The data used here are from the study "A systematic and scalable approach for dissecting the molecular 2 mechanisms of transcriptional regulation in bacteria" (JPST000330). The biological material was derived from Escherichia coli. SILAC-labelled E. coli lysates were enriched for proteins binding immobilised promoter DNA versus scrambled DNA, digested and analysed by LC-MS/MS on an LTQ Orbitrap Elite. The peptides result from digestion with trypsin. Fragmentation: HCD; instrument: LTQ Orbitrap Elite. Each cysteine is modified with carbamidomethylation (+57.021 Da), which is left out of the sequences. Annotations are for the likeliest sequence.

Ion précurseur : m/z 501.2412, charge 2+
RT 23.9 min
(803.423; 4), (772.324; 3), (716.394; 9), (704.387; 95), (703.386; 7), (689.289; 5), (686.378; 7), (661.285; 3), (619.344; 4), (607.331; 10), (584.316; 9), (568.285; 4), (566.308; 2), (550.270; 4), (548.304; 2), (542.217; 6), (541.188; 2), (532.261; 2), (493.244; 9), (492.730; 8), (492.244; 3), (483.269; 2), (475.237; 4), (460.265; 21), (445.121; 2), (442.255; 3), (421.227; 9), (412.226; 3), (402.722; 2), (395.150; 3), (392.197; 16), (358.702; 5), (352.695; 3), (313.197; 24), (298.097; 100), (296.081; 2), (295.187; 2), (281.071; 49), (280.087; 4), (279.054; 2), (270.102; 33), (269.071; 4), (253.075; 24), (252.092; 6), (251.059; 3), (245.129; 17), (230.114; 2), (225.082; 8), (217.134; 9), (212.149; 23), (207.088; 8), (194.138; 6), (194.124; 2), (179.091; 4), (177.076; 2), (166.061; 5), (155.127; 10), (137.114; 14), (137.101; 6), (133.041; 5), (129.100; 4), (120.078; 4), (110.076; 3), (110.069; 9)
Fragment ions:
m/z 133.041: Imm-C(cam)
m/z 137.114: y1-18
m/z 155.127: y1
m/z 194.138: y2-18
m/z 212.149: y2
m/z 217.134: int. PF-28
m/z 245.129: int. PF
m/z 270.102: a2
m/z 280.087: b2-18
m/z 295.187: y3-18
m/z 298.097: b2
m/z 313.197: y3
m/z 352.695: y6^2
m/z 392.197: int. PFF
m/z 395.150: b3
m/z 412.226: y7-18^2
m/z 421.227: y7^2
m/z 442.255: y4-18
m/z 460.265: y4
m/z 492.730: prec-17^2
m/z 493.244: int. PFFT
m/z 542.217: b4
m/z 550.270: int. PFFTG
m/z 607.331: y5
m/z 661.285: a5
m/z 686.378: y6-18
m/z 689.289: b5
m/z 704.387: y6
m/z 772.324: b6-18
Candidate: CHPFFTGK(+8) - near certain
PTMs: a heavy SILAC label on K8; Theoretical neutral mass: 1000.4680 Da; Error: -0.2 ppm; Bonds covered: 7 of 7; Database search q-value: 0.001; Source protein: Large ribosomal subunit protein bL31 (rpmE, P0A7N0); Organism: Escherichia coli; Stretches of unproven order: none